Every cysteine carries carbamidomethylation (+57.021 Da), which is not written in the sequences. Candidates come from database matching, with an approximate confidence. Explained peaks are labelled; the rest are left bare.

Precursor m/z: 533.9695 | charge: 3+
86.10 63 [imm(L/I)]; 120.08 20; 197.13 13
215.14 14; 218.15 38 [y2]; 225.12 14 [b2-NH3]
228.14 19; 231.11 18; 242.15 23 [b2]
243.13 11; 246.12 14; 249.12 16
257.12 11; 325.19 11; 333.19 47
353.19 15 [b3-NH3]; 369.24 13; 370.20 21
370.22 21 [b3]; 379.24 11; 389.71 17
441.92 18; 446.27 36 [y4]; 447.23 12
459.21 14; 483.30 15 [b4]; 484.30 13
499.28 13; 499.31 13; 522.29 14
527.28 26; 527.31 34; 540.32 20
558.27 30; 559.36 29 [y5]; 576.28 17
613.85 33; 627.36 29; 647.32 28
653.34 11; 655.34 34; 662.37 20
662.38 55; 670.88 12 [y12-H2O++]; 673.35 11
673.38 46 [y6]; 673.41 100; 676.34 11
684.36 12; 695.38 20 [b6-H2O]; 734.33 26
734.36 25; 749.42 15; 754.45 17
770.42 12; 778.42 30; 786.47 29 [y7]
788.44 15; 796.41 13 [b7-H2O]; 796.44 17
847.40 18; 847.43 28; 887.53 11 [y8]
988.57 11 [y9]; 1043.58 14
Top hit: IQQIETTLNILDAK (0.99)
Modified residues: none
Molecular formula: C70H122N18O24
Monoisotopic mass: 1598.8879 Da
Precursor error: -0.8 ppm
Backbone bonds with an ion: 10 of 13
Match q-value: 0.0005
Source protein: WASH complex subunit 3 (WASHC3, Q9Y3C0)
Position in protein: 59-72
Organism: Homo sapiens
Measured neutral mass: 1598.887 Da

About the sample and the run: The sample analysed here came from Homo sapiens. Digestion of the proteins employed trypsin. Acquisition instrument: TripleTOF 5600.